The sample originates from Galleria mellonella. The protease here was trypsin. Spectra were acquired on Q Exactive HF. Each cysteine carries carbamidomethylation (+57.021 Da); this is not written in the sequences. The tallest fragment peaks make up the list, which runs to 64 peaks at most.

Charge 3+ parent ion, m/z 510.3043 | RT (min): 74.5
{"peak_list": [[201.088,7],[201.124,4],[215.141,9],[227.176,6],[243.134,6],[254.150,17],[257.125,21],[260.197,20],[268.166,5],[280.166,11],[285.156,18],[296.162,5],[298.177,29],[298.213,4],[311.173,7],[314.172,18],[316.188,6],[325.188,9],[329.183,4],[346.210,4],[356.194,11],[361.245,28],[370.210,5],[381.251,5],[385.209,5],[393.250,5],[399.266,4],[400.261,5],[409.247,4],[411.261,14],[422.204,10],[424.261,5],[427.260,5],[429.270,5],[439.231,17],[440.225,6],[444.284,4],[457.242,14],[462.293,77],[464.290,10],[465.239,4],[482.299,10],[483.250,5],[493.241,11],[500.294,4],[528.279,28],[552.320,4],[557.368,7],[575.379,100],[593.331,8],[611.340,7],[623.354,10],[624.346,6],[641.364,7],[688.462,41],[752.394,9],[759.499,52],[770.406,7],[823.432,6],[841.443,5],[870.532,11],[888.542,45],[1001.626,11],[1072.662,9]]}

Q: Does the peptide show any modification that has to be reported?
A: The answer is no.

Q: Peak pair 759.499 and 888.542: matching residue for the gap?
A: With a residue mass of 129.043, glutamate (E) matches the gap of 129.043.

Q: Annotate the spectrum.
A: {"y5+": 575.38, "y4+": 462.29, "y7+": 759.50, "y8+": 888.54, "y6+": 688.46, "int ITT-H2O": 298.18, "y3+": 361.25, "b6+": 528.28, "int GQA": 257.13, "y2+": 260.20, "int ALE": 314.17, "int VGQ": 285.16, "b5-H2O+": 439.23, "b3-H2O+": 254.15, "b5+": 457.24, "y8-H2O+": 870.53, "int VGQA": 356.19, "y9+": 1001.63, "b7-H2O+": 623.35, "b8-H2O+": 752.39, "int IT": 215.14, "y10+": 1072.66, "b7+": 641.36, "b4-H2O+": 311.17, "b8+": 770.41, "int EA": 201.09, "y5-H2O+": 557.37, "int LE": 243.13, "int II": 227.18, "int ITT": 316.19, "b9-H2O+": 823.43, "int ALE-H2O": 296.16, "int GQAL": 370.21, "b9+": 841.44, "int ALEA": 385.21, "int IITT": 429.27, "y4-H2O+": 444.28, "int AII": 298.21, "b4+": 329.18, "int TV": 201.12}

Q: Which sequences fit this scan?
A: ATVGQALEAIITTIK (0.99)

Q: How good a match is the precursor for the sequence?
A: Using the theoretical m/z of 510.3030, one obtains an error of +2.5 ppm.

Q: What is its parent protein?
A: Apolipophorin (Q68YP1), residues 777 to 791; it is shared, with other genes numbering 1.

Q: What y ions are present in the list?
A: y2, y3, y4, y5, y6, y7, y8, y9 and y10.

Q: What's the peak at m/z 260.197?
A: m/z 260.197 is assigned as y2+, that is, the last 2 residues (IK), charge 1+.